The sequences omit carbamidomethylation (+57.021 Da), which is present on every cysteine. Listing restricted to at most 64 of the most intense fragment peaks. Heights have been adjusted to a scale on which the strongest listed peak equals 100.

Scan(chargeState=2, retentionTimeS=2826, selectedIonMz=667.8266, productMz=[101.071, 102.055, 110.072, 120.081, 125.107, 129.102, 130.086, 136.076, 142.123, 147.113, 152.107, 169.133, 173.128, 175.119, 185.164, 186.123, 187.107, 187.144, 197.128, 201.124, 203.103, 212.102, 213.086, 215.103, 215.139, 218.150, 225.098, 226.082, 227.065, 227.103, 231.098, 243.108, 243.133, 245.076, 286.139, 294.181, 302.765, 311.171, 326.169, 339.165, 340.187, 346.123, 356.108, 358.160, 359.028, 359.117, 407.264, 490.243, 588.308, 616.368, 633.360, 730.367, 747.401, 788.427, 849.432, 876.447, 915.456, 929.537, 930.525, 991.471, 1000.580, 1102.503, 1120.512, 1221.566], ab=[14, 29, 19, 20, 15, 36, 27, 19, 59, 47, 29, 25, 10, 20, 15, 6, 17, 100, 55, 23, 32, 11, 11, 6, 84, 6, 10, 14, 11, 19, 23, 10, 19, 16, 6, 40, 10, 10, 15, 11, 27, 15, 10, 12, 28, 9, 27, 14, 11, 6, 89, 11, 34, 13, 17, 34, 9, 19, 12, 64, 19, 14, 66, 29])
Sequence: LTEDENPELFK
Confidence: 99%
Alternative assignments: none close
Elemental formula: C59H91N13O22; Calculated mass: 1333.6402 Da; Precursor mass error: -1.1 ppm; Bond coverage: 9 of 10; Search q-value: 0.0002; Taxon: Drosophila melanogaster; Precursor neutral mass: 1333.639 Da
Interpreted peaks:
102.055 → E immonium
120.081 → F immonium
129.102 → y1-H2O
130.086 → y1-NH3
147.113 → y1
187.144 → a2
197.128 → b2-H2O
203.103 → TE-CO internal
212.102 → NP internal
213.086 → TE-H2O internal
215.139 → b2
227.065 → ED-H2O internal
227.103 → PE internal
231.098 → TE internal
243.133 → EL internal
245.076 → ED internal
294.181 → y2
326.169 → b3-H2O
340.187 → PEL internal
346.123 → TED internal
359.117 → DEN internal
407.264 → y3
633.360 → y5
747.401 → y6
876.447 → y7
991.471 → y8
1102.503 → y9-H2O
1120.512 → y9
1221.566 → y10

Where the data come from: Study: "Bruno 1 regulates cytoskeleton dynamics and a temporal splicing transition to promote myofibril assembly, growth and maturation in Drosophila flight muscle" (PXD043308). Sample source (organism): Drosophila melanogaster. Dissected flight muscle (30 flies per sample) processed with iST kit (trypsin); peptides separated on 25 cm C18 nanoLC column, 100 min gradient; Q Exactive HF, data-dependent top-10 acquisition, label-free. Conditions of this sample: material: flight muscle. Proteolytic enzyme: trypsin. Run on Q Exactive HF, fragmented with HCD.